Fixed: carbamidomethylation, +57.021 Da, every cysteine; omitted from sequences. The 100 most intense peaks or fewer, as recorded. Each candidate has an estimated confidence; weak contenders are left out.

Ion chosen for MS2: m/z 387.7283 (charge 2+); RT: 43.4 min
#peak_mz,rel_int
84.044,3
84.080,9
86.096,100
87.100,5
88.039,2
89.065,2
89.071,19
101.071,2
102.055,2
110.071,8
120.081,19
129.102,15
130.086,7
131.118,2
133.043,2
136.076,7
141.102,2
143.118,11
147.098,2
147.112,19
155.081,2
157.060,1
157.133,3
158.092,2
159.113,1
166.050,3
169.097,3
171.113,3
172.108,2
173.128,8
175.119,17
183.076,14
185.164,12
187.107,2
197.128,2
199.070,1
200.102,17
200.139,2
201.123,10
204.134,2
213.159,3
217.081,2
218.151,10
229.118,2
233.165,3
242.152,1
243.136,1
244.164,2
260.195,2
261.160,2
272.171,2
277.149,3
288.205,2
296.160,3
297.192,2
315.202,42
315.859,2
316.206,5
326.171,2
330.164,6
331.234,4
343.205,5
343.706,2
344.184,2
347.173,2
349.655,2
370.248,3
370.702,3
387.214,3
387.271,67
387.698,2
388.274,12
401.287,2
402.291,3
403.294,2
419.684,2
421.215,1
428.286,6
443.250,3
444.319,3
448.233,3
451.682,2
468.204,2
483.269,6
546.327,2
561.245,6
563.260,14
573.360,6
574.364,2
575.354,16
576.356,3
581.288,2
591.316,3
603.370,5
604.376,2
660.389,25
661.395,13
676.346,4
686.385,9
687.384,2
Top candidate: AQFLPAK 0.99
Molecular formula: C37H59N9O9
Intensity explained: 48%
Cleavages seen: 5 of 6
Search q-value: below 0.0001
Neutral mass: 773.442 Da
Fragment annotation: 86.096 immonium L/I, 315.202 y3, 147.112 y1, 120.081 immonium F, 200.102 b2, 575.354 y5, 129.102 y1-H2O, 183.076 b2-NH3, 201.123 y2-NH3, 218.151 y2, 686.385 y6-NH3, 84.080 immonium K-NH3, 130.086 y1-NH3, 428.286 y4, 87.100 immonium L/I M+1, 316.206 y3 M+1, 169.097 int PA, 84.044 immonium Q-NH3, 576.356 y5 M+1, 233.165 int FL-CO, 687.384 y6-NH3 M+1, 200.139 y2-H2O, 261.160 int FL, 101.071 immonium Q, 141.102 int PA-CO, 297.192 y3-H2O, 172.108 a2, 347.173 b3

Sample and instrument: The sample under study is from Cricetulus griseus. Conditions of this sample: strain: CHO-K1 (monoclonal antibody producing); material: cells; medium: SFM-II; treatment: 37 °C (no shift). Protease: trypsin. Recorded with HCD fragmentation (instrument: Orbitrap Eclipse).